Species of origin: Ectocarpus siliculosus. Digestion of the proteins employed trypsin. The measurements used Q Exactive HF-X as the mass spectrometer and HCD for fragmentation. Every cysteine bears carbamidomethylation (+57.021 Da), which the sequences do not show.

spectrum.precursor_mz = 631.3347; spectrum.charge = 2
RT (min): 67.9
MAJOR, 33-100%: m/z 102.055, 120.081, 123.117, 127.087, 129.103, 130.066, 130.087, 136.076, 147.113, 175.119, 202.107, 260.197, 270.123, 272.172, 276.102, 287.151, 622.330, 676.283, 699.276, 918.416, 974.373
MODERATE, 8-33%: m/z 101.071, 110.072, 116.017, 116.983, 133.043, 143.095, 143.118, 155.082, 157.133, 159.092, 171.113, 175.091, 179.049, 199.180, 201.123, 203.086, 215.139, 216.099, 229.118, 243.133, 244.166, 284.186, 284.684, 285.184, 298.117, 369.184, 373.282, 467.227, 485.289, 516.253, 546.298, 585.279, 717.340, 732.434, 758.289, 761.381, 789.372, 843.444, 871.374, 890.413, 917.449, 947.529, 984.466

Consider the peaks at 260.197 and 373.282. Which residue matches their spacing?
The difference is 113.085, which corresponds to leucine or isoleucine (L/I), residue mass 113.084.

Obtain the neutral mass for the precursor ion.
Taking the proton mass 1.00728 off the m/z and then multiplying by 2 gives 1260.655 Da.

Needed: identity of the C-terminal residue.
Residue: lysine (K).

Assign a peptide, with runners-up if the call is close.
1. QWSQMDIIIK, probability 99%

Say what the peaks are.
147.11: y1 +K, 260.20: y2 +I, 373.28: y3 +I, 732.43: y6 +MDI, 947.53: y8 +SQ, 129.10: y1-H2O, 130.09: y1-NH3, 298.12: b2-NH3, 758.29: b6-H2O, 871.37: b7-H2O, 984.47: b8-H2O, 101.07: a1, 287.15: a2, 622.33: precursor-H2O²⁺, 159.09: imm(W)

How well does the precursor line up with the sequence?
With a calculated m/z of 631.3341, the error comes to +1.0 ppm.

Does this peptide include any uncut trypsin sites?
No, none.